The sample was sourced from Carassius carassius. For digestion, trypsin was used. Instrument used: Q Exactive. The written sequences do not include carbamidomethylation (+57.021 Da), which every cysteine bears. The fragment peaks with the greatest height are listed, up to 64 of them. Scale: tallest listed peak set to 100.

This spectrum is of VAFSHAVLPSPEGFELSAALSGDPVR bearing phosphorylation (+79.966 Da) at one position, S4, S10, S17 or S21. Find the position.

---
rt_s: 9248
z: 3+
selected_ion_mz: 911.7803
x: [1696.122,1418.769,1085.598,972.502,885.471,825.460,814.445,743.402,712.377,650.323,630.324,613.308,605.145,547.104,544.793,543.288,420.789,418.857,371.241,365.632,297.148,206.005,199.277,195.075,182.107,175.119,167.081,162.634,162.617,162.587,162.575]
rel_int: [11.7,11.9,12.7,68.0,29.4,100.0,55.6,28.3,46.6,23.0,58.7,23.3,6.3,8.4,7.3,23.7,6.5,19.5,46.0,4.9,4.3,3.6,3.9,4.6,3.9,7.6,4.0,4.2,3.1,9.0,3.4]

It is on S10, making the peptide VAFSHAVLPS[Phospho]PEGFELSAALSGDPVR. With the modification on S10 there is a fit to b6 at 613.308, b7 at 712.377 and b8 at 825.460; with it on S4 there is not. Ion evidence (y10 at 972.502 and y11 at 1085.598) fits S10, not S17. Looking at y6 at 630.324, y8 at 814.445 and y10 at 972.502, the match is with S10, not with S21.

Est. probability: 0.99
Peak identities: 175.12 is y1, 371.24 is y3, 543.29 is y5, 544.79 is b11-H3PO4²⁺, 613.31 is b6, 630.32 is y6, 712.38 is b7, 743.40 is y7, 814.45 is y8, 825.46 is b8, 885.47 is y9, 972.50 is y10, 1085.60 is y11